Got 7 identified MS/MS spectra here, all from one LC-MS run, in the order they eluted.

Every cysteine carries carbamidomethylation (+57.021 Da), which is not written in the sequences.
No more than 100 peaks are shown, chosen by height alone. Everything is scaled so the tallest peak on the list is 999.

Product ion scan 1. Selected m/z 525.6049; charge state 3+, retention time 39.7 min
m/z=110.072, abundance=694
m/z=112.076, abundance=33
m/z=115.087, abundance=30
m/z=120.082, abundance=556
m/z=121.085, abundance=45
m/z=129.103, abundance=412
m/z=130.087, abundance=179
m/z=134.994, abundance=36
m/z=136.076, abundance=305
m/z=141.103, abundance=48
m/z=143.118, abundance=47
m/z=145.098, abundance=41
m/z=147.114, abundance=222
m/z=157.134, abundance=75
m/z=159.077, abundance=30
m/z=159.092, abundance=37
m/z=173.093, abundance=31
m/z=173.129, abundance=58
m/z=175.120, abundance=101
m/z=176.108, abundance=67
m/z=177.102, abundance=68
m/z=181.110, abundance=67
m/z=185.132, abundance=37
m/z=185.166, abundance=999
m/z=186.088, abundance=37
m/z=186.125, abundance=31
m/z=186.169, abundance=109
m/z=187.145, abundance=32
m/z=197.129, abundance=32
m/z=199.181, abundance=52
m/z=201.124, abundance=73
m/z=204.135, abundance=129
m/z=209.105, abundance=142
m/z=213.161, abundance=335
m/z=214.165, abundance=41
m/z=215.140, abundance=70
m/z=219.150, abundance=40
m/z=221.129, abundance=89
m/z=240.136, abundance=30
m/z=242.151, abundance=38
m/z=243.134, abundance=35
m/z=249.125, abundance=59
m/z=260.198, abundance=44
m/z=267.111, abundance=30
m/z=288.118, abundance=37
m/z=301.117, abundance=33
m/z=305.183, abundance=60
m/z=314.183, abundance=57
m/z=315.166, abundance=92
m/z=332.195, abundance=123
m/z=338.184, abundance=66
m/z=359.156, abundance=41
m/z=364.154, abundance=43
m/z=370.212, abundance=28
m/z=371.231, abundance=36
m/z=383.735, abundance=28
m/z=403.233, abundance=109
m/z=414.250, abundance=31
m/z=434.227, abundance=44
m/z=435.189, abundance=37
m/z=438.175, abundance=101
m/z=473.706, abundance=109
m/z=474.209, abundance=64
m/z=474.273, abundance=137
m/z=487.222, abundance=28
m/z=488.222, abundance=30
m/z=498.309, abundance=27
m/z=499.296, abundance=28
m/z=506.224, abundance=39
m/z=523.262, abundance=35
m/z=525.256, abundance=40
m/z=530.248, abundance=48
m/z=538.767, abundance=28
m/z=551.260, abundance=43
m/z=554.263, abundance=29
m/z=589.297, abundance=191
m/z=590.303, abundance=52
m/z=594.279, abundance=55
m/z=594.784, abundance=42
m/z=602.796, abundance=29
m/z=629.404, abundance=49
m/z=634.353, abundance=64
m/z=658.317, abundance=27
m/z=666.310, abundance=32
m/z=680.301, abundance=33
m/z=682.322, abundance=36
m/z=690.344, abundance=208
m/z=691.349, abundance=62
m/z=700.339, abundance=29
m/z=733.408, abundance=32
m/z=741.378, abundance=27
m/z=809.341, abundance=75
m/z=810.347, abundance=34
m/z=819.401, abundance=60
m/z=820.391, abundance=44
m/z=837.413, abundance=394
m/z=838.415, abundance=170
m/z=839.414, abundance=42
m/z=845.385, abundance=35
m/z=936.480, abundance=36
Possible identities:
- HANDLEEHLQQIK	confident, 99%
Mass error: +5.1 ppm
Organism: Kuenenia stuttgartiensis
Peak identities: immonium H at 110.072, y1-H2O at 129.103, y1 at 147.114, y1-NH3 at 130.087, b2 at 209.105, b8++ at 473.706, b4 at 438.175, b7 at 809.341, a2 at 181.110, b8++ iso1 at 474.209, b10++ at 594.279, y5 at 629.404, b9++ at 530.248, y2 at 260.198, b5 at 551.260, b10++ iso1 at 594.784, y3-NH3 at 371.231, a5 at 523.262, b7 iso1 at 810.347, b6 at 680.301, int. AND at 301.117, int. LQQ at 370.212, y4-NH3 at 499.296, y6++ at 383.735, y4-H2O at 498.309

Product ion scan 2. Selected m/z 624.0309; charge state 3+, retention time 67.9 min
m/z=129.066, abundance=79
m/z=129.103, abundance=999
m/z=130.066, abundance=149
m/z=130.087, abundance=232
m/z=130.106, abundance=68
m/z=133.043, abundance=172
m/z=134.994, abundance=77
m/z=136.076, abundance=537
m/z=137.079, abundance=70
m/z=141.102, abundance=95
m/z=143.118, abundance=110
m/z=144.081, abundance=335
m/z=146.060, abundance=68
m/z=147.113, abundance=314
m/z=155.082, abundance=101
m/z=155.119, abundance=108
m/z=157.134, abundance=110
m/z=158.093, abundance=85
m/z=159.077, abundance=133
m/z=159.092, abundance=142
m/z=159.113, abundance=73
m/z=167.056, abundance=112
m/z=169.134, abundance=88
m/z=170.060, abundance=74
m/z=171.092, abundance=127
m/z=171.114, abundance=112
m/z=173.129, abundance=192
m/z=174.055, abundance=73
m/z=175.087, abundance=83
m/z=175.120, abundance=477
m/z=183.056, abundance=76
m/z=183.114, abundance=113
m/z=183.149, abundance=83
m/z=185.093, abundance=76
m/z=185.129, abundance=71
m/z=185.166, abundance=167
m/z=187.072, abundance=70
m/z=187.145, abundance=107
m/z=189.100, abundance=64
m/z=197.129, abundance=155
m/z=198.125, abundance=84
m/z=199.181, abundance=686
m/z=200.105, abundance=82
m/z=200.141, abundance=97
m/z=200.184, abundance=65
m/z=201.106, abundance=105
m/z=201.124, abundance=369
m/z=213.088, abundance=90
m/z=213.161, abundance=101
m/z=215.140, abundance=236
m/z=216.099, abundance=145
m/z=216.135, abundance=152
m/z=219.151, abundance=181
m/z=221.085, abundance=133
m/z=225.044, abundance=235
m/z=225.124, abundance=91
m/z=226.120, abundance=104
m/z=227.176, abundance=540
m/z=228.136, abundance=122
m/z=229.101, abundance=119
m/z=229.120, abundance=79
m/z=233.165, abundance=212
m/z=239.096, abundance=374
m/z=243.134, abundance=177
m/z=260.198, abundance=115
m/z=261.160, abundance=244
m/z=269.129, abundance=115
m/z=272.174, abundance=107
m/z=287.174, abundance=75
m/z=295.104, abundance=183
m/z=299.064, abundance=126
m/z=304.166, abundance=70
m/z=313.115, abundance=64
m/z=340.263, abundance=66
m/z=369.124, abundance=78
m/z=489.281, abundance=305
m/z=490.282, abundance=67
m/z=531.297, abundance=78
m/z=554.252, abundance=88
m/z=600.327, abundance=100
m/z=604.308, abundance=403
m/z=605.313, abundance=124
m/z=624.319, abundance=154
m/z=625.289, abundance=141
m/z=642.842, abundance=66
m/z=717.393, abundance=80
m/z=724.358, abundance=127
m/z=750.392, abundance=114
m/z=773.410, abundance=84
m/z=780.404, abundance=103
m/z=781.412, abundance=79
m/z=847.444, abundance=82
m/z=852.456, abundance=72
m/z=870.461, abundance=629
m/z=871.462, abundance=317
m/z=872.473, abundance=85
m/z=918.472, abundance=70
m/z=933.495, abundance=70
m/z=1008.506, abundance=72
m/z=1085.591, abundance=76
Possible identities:
- LLLFVGAASKPPTEEAVK	confident, 99%
Mass error: +5.2 ppm
Organism: Kuenenia stuttgartiensis
Peak identities: y1-H2O at 129.103, a2 at 199.181, y8 at 870.461, b2 at 227.176, y8 iso1 at 871.462, y1 at 147.113, y1-NH3 at 130.087, y8 iso2 at 872.473, y7 at 773.410, y10 at 1085.591, y3++ at 159.113, y8-H2O at 852.456, y1-H2O iso1 at 130.106, y13++ at 642.842, b3 at 340.263, a2 iso1 at 200.184

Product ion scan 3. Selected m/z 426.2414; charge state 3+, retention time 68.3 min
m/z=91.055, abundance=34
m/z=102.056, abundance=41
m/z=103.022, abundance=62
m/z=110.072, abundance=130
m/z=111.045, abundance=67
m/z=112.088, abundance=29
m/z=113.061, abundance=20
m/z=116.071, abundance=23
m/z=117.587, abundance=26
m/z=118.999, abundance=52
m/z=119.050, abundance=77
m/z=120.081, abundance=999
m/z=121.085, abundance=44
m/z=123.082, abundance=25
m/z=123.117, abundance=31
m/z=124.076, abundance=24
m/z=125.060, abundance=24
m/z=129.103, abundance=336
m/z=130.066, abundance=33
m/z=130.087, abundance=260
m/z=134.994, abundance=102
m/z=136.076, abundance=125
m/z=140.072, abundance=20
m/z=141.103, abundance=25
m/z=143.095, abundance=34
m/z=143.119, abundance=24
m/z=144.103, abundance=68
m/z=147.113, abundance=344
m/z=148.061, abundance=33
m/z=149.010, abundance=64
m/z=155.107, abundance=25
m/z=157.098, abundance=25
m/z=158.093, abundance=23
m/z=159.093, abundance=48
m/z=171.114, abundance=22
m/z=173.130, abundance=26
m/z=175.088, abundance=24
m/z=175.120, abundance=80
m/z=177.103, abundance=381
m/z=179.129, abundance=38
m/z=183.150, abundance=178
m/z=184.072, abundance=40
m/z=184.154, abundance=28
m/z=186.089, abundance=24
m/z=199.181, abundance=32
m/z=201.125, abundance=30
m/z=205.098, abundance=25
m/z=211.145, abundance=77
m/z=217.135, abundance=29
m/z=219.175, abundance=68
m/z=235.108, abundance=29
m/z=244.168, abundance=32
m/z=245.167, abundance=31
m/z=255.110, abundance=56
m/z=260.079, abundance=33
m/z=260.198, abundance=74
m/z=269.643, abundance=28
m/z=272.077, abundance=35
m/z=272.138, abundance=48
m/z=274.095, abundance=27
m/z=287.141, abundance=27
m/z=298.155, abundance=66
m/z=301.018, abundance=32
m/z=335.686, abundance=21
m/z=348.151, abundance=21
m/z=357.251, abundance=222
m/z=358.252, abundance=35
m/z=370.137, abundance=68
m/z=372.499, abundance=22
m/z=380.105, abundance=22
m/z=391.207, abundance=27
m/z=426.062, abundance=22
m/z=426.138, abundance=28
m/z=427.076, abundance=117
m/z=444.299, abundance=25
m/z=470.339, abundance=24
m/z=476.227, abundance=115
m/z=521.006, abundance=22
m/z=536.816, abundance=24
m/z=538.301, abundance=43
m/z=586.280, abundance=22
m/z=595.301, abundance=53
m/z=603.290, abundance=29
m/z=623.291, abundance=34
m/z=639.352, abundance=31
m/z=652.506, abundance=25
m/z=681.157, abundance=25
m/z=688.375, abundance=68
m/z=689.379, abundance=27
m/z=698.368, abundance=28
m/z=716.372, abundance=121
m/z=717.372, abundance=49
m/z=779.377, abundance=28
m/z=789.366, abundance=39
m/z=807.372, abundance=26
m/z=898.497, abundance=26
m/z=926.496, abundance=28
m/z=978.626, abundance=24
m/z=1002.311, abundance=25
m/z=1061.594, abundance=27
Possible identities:
- GFDRFPSLPLK	confident, 99%
Mass error: +3.8 ppm
Organism: Kuenenia stuttgartiensis
Peak identities: immonium F at 120.081, a2 at 177.103, y1 at 147.113, y1-H2O at 129.103, y1-NH3 at 130.087, y3 at 357.251, int. LP-CO at 183.150, b4 at 476.227, int. LP at 211.145, y2 at 260.198, a5 at 595.301, int. DR at 272.138, immonium F iso1 at 121.085, b7-H2O at 789.366, y3++ at 179.129, y3 iso1 at 358.252, b5 at 623.291, int. SL at 201.125, immonium R-NH3 at 112.088, int. LP-CO iso1 at 184.154, int. SL-CO at 173.130, b2 at 205.098, y4 at 470.339, y9++ at 536.816

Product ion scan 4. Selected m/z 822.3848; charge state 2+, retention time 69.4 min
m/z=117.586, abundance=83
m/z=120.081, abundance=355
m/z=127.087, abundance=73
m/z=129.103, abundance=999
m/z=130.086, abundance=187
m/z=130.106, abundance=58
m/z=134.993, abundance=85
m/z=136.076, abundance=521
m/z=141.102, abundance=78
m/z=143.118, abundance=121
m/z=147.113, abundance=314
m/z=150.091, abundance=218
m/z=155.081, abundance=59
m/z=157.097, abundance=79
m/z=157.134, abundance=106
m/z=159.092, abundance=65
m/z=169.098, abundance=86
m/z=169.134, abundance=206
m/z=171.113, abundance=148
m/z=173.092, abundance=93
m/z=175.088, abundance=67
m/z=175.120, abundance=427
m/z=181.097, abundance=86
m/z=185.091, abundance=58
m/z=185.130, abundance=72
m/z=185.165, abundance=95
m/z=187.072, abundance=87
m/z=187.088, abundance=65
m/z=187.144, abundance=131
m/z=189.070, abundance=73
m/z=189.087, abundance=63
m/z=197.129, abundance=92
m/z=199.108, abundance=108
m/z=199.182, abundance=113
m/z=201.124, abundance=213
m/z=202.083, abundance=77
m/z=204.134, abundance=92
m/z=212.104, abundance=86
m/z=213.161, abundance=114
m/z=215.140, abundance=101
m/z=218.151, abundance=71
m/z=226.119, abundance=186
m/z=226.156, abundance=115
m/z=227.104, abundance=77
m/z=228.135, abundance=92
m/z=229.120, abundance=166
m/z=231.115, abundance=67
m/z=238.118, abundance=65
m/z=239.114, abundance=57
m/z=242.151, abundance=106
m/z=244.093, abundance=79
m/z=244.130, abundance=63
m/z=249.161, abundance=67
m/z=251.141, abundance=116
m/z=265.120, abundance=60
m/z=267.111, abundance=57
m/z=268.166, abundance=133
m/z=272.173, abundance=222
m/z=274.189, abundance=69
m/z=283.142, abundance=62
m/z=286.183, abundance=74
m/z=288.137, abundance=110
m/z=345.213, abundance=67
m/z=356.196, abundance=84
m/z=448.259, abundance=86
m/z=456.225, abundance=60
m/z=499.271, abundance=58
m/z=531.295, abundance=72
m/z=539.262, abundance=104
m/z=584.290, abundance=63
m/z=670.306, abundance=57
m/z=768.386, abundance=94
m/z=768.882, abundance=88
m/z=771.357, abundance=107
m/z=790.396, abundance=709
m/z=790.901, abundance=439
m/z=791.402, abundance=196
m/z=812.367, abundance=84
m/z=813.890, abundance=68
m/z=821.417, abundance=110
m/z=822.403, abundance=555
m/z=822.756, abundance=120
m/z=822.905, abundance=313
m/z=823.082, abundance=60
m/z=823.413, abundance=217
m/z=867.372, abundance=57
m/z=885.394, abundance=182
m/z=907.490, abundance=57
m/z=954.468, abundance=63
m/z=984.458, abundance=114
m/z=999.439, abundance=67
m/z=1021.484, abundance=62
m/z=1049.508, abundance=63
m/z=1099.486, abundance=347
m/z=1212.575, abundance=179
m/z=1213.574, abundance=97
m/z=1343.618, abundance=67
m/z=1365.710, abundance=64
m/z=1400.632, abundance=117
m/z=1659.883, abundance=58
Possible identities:
- GSVGMLDVNTMNYSR	confident, 99%
Mass error: +6.5 ppm
Organism: Kuenenia stuttgartiensis
Peak identities: immonium Y at 136.076, y1 at 175.120, y9 at 1099.486, b3-H2O at 226.119, y7 at 885.394, y10 at 1212.575, y12 at 1400.632, y8 at 984.458, y6 at 771.357, y4 at 539.262, y10 iso1 at 1213.574, y11 at 1343.618, b3 at 244.130, b4-H2O at 283.142, y5 at 670.306, y7-H2O at 867.372

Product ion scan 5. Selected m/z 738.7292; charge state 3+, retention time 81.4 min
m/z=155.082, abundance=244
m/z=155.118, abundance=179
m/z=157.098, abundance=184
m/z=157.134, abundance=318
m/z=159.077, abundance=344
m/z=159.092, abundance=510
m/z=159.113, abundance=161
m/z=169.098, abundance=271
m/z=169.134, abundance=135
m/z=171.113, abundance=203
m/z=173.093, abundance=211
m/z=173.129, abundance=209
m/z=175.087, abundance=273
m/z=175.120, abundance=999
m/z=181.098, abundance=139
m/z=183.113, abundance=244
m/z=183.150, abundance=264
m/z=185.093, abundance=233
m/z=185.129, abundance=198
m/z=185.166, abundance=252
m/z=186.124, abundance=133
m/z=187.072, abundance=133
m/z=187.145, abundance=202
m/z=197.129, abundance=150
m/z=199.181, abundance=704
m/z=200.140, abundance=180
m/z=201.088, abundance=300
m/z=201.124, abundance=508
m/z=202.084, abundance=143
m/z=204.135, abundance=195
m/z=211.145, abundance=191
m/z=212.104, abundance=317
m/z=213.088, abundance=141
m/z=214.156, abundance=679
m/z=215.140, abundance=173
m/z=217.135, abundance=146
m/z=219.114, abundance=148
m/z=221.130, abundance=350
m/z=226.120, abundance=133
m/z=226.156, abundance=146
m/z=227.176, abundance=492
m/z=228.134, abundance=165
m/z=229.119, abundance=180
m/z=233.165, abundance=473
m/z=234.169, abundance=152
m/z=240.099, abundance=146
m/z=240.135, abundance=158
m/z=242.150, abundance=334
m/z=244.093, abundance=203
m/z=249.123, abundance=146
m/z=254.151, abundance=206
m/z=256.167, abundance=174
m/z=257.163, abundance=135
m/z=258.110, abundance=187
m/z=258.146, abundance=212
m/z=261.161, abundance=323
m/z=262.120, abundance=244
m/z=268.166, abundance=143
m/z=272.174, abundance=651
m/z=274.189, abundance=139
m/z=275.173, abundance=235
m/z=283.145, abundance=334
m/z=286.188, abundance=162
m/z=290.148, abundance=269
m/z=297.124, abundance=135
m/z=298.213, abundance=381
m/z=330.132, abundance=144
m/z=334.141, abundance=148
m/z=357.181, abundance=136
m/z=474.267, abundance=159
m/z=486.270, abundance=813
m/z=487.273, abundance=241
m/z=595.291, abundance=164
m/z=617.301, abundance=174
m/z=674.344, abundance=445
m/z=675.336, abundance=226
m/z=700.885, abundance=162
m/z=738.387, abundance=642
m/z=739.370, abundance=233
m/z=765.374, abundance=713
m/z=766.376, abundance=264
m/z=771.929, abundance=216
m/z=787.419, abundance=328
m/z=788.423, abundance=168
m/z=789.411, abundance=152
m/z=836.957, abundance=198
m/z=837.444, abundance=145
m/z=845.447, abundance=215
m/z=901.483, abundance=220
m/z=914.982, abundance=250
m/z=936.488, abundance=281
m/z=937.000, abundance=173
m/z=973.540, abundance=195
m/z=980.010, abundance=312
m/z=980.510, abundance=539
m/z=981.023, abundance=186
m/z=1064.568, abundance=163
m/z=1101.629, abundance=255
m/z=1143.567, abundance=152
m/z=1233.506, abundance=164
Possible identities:
- AALSAEEAADALKKLEEAQQK	probable, 90%
Mass error: +5.3 ppm
Peak identities: y18++ iso1 at 980.510, y18++ at 980.010, y17++ at 936.488, y9 at 1101.629, y2 at 275.173, y14++ at 771.929, y7 at 845.447, y2-NH3 at 258.146, y8 at 973.540, b3 at 256.167, y12++ at 700.885, y4 at 474.267, y2-H2O at 257.163

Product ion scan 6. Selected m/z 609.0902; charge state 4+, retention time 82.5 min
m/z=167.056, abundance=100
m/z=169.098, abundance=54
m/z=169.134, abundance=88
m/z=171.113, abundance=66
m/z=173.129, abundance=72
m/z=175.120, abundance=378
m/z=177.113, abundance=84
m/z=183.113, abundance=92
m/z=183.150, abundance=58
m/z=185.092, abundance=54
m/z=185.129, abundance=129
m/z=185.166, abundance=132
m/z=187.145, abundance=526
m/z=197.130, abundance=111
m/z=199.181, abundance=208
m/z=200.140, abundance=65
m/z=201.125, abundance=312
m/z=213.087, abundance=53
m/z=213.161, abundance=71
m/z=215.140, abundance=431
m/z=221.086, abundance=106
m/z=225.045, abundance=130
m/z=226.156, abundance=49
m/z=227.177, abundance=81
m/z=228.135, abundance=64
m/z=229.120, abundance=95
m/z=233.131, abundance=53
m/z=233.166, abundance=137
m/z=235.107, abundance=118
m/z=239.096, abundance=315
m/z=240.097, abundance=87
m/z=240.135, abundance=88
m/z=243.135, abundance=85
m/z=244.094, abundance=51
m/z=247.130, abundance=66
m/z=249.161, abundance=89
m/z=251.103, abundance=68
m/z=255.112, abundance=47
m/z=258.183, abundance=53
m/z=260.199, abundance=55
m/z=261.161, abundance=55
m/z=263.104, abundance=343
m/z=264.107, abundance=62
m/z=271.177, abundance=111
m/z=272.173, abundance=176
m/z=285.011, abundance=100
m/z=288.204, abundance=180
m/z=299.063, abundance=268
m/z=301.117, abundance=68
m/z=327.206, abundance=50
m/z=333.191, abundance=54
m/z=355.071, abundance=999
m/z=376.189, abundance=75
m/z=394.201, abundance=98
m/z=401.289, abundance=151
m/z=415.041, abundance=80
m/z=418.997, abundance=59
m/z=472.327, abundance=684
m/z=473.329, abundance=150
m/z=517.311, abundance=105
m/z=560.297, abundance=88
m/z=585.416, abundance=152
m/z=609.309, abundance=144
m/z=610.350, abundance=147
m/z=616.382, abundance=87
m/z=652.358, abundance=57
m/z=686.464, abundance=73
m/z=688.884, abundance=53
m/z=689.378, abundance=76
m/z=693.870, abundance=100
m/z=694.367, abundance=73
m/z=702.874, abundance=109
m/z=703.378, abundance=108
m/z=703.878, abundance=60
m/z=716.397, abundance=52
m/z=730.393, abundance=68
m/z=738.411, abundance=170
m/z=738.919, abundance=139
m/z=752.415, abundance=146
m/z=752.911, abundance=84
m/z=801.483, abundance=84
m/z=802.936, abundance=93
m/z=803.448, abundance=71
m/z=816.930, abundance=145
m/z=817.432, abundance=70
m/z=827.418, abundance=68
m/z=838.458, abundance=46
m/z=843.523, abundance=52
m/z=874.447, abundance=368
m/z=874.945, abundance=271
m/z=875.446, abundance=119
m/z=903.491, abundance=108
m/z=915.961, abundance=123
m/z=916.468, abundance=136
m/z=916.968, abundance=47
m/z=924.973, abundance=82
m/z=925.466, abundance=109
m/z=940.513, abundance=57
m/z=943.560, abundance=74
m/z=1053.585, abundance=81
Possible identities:
- RFQQVYVREPTVEDTIAILR	confident, 99%
Mass error: +5.8 ppm
Organism: Kuenenia stuttgartiensis
Peak identities: y4 at 472.327, y1 at 175.120, b14++ at 874.447, b14++ iso1 at 874.945, y2 at 288.204, y5 at 585.416, y3 at 401.289, y4 iso1 at 473.329, b12++ at 752.415, b13++ at 816.930, b15-H2O++ iso1 at 916.468, b15-H2O++ at 915.961, b14++ iso2 at 875.446, y2-NH3 at 271.177, b11++ at 702.874, b7-H2O at 903.491, b11++ iso1 at 703.378, b11-H2O++ at 693.870, b4 at 560.297, b12++ iso1 at 752.911, y7 at 801.483, b15++ at 924.973, y6 at 686.464, b11-H2O++ iso1 at 694.367, b13++ iso1 at 817.432, b11++ iso2 at 703.878, b10++ at 652.358, b15-H2O++ iso2 at 916.968

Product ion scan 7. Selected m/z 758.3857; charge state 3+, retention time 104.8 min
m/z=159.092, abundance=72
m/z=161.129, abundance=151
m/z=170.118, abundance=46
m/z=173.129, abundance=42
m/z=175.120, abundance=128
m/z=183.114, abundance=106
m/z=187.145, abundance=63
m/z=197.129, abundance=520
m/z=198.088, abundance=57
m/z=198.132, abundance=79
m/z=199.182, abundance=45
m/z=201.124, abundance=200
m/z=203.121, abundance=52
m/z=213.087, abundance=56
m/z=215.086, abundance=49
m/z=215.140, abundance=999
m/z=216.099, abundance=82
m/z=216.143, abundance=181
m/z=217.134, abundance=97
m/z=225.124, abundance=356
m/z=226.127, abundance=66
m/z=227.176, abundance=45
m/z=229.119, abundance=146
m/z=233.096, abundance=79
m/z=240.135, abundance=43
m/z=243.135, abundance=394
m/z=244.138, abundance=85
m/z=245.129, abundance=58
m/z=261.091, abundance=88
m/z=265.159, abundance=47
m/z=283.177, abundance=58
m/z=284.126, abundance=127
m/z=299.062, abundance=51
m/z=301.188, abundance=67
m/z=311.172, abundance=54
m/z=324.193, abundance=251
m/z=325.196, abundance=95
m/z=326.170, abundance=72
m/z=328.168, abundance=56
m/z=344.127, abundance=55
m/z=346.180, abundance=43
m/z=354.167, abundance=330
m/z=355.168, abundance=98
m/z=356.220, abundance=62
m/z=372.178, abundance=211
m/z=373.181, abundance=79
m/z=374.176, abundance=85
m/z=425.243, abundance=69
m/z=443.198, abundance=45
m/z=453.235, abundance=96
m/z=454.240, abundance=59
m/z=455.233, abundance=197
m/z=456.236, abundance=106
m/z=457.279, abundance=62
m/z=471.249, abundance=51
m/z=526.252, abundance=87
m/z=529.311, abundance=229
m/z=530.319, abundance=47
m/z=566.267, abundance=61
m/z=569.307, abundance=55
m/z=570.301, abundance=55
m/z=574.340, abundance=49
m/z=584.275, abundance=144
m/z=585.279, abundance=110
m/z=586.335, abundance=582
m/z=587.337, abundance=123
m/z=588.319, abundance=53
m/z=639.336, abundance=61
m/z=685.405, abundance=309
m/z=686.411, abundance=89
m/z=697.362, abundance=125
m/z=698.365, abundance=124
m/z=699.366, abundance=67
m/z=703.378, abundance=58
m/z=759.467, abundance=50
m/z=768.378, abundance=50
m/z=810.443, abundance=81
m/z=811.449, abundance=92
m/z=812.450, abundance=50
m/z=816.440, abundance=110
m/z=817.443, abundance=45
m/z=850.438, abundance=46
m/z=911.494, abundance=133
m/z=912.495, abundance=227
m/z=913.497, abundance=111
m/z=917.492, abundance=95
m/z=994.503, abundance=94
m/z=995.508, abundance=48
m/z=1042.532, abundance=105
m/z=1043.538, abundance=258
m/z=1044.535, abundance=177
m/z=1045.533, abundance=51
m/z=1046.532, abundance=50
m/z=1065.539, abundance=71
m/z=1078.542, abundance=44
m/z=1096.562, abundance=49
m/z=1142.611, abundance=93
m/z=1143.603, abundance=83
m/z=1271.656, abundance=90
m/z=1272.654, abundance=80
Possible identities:
- AGSLPADLELEMETMVGPSLGR	probable, 90%
Mass error: +12.0 ppm
Peak identities: y6 at 586.335, y7 at 685.405, y5 at 529.311, y1 at 175.120, y6 iso1 at 587.337, y8 at 816.440, y9 at 917.492, y7 iso1 at 686.411, b3 at 216.099, b3-H2O at 198.088, y6-NH3 at 569.307, b4-H2O at 311.172, b11 at 1096.562, y5++ at 265.159, y5 iso1 at 530.319, y8 iso1 at 817.443, b11-H2O at 1078.542

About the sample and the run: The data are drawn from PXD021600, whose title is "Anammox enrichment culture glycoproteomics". Species listed for the study: Candidatus Kuenenia stuttgartensis and Candidatus Brocadia sapporoensis. The study characterises the surface-layer protein glycosylation of anammox bacteria, mainly Ca. Kuenenia stuttgartiensis, using a new untargeted glycoproteomics approach that bins glycan masses from high-resolution shotgun proteomics data. Enrichment culture biomass and a gel-isolated putative surface-layer protein of Ca. Brocadia sapporoensis were analysed. Conditions of this sample: material: enrichment culture biomass. For digestion, trypsin was used. MS/MS on Q Exactive, fragmentation by HCD.